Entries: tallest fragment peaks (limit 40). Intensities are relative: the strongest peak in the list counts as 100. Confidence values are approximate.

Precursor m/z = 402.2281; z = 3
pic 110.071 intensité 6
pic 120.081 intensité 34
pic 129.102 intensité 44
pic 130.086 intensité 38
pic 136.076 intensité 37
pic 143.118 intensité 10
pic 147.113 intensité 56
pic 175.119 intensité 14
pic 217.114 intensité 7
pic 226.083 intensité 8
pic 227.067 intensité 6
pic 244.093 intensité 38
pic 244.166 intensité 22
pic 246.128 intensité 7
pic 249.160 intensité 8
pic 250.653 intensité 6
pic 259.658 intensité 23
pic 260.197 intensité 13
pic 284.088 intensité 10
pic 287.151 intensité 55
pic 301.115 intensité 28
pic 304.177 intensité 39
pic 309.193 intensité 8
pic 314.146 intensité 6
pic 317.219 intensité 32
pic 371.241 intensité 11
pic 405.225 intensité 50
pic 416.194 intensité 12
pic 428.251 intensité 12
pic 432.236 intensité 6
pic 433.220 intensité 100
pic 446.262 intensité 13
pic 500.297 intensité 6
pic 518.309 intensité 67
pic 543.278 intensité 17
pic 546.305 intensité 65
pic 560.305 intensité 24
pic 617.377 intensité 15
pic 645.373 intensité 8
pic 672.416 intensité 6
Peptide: FRELVNEGLK (confident)
Modifications: none; Chemical formula: C54H89N15O16; Explained intensity: 80%; Cleavages seen: 8 of 9; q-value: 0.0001; From protein: Urocanate hydratase (hutU, D5RDU2); Position in protein: 378-387; Species: Fusobacterium nucleatum; Observed mass: 1203.662 Da; Residues the ladder does not order: F1-R2
Ion assignments: 147.113 is y1; 260.197 is y2; 317.219 is y3; 446.262 is y4; 560.305 is y5; 304.177 is b2; 433.220 is b3; 217.114 is b3^2; 546.305 is b4; 645.373 is b5; 129.102 is y1-H2O; 130.086 is y1-NH3; 428.251 is y4-H2O; 543.278 is y5-NH3; 287.151 is b2-NH3; 416.194 is b3-NH3; 405.225 is a3; 518.309 is a4; 617.377 is a5; 226.083 is NE-H2O internal; 244.093 is NE internal; 301.115 is NEG internal; 120.081 is imm(F)

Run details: Sample origin: Fusobacterium nucleatum subsp. nucleatum ATCC 23726. Recorded for this sample: strain: ATCC 23726; material: cells; genome: NZ_CP028109.1. Peptides were produced with trypsin as the protease. Instrument used: Orbitrap Fusion. Fragmentation used: HCD.